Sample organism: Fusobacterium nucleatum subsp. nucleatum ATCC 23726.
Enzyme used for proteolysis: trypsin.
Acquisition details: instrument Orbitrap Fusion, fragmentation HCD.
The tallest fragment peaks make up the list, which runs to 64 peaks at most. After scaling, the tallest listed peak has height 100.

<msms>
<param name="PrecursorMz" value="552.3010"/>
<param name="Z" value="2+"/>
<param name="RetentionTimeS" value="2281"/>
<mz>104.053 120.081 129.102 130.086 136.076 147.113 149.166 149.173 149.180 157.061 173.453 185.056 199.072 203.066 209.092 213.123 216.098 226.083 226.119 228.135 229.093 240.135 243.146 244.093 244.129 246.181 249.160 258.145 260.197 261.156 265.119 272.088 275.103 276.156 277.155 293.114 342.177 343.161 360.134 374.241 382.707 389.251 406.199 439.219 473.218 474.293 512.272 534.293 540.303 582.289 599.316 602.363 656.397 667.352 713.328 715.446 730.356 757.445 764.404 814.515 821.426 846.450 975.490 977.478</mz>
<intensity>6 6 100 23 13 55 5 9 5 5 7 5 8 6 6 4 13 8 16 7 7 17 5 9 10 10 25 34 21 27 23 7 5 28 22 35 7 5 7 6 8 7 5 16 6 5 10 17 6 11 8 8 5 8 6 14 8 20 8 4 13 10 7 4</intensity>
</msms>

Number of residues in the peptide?
It contains 9 residues.

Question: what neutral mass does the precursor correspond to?
Applying (m/z − 1.00728) × 2 yields 1102.587 Da.

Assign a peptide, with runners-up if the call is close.
1. KELNNMINK (fairly confident, 90%)

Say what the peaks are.
immonium M (104.05); y1-18 (129.10); y1-17 (130.09); y1 (147.11); b2-18 (240.14); y2-18 (243.15); y2-17 (244.13); b2 (258.15); y2 (261.16); int LNN (342.18); int NNM (360.13); y3 (374.24); int LNNM (473.22); b5-17 (582.29); b5 (599.32); b6-17 (713.33); b6 (730.36); y7 (846.45); y8 (975.49)

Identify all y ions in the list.
y1, y2, y3, y7 and y8.

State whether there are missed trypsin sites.
Cleavage did not occur after K1; the total is 1.

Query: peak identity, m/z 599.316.
Assignment for m/z 599.316: b5, i.e. the first 5 residues (KELNN), charge 1+.

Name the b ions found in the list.
b2, b5 and b6.